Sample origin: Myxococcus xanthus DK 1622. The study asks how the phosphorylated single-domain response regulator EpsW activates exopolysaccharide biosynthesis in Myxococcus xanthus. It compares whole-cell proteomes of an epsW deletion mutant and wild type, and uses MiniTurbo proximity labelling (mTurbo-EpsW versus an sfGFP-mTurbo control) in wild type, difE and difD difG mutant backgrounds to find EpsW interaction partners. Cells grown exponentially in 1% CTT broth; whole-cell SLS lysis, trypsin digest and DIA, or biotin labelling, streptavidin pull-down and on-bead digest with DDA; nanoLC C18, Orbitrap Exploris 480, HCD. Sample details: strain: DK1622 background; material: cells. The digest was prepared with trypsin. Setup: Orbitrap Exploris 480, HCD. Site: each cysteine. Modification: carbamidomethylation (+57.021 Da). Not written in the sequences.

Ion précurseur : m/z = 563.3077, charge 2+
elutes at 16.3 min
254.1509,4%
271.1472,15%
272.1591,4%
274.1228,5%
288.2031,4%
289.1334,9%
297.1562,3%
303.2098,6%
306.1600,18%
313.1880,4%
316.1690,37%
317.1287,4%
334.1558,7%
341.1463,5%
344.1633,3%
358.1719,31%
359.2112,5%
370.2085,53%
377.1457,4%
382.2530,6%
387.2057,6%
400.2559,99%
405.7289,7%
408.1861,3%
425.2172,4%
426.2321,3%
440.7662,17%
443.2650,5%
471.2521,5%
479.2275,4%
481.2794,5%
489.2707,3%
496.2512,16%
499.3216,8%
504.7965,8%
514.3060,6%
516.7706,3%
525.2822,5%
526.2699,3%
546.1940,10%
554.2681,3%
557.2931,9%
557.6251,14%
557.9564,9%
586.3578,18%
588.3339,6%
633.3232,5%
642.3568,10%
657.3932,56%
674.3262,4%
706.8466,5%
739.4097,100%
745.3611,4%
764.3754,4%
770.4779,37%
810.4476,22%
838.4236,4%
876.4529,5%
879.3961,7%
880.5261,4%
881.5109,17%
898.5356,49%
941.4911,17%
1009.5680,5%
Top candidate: ALMAPGAAQAPK [confident]
Modified residues: none
Formula: C49H84N14O14S
Calculated mass: 1124.6012 Da
Error: -0.3 ppm
Explained intensity: 34%
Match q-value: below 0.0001
Neutral mass: 1124.601 Da
Order not shown by the fragments: A1-L2, G6-A8, Q9-K12
Interpreted peaks: 297.1562 int(QAP); 316.1690 b3; 359.2112 a4; 370.2085 y8^2+; 387.2057 b4; 405.7289 y9^2+; 425.2172 int(PGAAQ); 426.2321 y4-17; 443.2650 y4; 471.2521 y10^2+; 496.2512 int(PGAAQA); 642.3568 y7; 739.4097 y8; 810.4476 y9; 941.4911 y10